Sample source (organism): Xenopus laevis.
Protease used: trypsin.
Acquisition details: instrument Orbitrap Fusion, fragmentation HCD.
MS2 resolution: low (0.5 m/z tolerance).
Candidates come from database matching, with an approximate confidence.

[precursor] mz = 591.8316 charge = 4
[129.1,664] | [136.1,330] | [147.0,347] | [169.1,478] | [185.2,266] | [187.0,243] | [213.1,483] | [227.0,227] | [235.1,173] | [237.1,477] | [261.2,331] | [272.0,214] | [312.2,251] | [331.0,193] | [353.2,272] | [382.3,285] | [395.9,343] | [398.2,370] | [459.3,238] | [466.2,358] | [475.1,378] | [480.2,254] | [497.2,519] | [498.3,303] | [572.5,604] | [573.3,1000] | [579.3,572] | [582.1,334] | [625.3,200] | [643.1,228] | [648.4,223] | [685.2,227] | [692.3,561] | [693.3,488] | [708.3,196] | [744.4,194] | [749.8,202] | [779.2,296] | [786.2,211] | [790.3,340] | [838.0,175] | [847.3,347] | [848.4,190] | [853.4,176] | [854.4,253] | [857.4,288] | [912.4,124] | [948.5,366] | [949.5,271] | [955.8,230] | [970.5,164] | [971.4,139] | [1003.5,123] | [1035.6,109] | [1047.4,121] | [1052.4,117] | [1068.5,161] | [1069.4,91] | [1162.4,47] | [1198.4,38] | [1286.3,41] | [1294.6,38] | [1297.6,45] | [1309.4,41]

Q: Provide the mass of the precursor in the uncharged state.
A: Subtract 1.00728 from the m/z and multiply the result by 4: 2363.297 Da.

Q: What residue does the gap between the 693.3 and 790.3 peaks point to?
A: Peak-to-peak difference 97.0; matches proline (P), residue mass 97.1.

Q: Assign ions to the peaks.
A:
- 272.0: y2
- 353.2: b3
- 382.3: y11³⁺ or y3-H2O
- 395.9: y7²⁺
- 466.2: b4
- 480.2: y4-NH3
- 497.2: y4
- 573.3: y11²⁺
- 579.3: b5
- 692.3: b6
- 693.3: y6
- 790.3: y7
- 847.3: y8
- 848.4: y8 iso1
- 948.5: y9
- 949.5: y9 iso1
- 1047.4: y10 or b20²⁺

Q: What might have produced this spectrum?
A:
1) SQHLIIPSNTEPVTGPPVPKPR	0.99

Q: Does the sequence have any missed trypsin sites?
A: There are none.

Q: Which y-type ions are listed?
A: y2, y4, y6, y7, y8, y9 and y11.

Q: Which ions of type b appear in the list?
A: b3, b4, b5 and b6.

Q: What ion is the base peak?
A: The identity of the m/z 573.3 peak is y11²⁺: the last 11 residues (PVTGPPVPKPR), charge 2+.